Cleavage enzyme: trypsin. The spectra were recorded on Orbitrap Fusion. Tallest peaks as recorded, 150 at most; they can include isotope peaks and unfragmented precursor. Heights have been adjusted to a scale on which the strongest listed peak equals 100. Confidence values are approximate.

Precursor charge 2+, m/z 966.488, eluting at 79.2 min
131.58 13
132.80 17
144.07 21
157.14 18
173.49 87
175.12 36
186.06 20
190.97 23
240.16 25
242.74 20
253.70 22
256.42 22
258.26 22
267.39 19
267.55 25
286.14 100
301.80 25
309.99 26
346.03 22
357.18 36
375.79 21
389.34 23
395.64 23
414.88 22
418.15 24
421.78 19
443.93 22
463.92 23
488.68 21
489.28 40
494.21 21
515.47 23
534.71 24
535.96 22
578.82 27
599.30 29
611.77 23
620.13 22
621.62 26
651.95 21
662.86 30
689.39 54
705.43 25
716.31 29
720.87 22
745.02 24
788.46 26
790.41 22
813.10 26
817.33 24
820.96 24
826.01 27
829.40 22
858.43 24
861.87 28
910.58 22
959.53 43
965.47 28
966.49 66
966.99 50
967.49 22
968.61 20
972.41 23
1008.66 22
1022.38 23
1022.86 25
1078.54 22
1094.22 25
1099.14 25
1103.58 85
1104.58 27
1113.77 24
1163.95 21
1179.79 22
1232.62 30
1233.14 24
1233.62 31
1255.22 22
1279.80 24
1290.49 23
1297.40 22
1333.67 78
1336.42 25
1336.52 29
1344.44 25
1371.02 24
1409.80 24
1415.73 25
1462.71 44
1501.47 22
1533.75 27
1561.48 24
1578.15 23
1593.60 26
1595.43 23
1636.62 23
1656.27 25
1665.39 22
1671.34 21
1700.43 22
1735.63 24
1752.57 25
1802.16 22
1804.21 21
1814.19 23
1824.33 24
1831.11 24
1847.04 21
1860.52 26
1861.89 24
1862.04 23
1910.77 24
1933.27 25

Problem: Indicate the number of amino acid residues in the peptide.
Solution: Its length is 19 residues.

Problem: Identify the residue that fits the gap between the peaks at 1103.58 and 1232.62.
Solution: Taking the difference yields 129.04, in agreement with glutamate (E), residue mass 129.04.

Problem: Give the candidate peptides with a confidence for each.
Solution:
  IGDLAETEGSGNVSLNSIR | confident, 99%

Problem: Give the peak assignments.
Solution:
175.12: y1+
489.28: y4+
689.39: y6+
788.46: y7+
959.53: y9+
1103.58: y11+
1232.62: y12+
1333.67: y13+
1462.71: y14+
1533.75: y15+
286.14: b3+
599.30: b6+
829.40: b8+
966.49: prec++
357.18: int(GDLA)
966.99: prec++ iso1
967.49: prec++ iso2
1104.58: y11+ iso1
1233.62: y12+ iso1

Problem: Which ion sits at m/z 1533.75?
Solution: m/z: 1533.75 | Ion: y15+ | Description: the last 15 residues (AETEGSGNVSLNSIR), charge 1+

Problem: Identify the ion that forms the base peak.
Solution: mz=286.14; ion=b3+; description=the first 3 residues (IGD), charge 1+

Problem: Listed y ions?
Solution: y1, y4, y6, y7, y9, y11, y12, y13, y14 and y15.

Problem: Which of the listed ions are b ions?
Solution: b3, b6 and b8.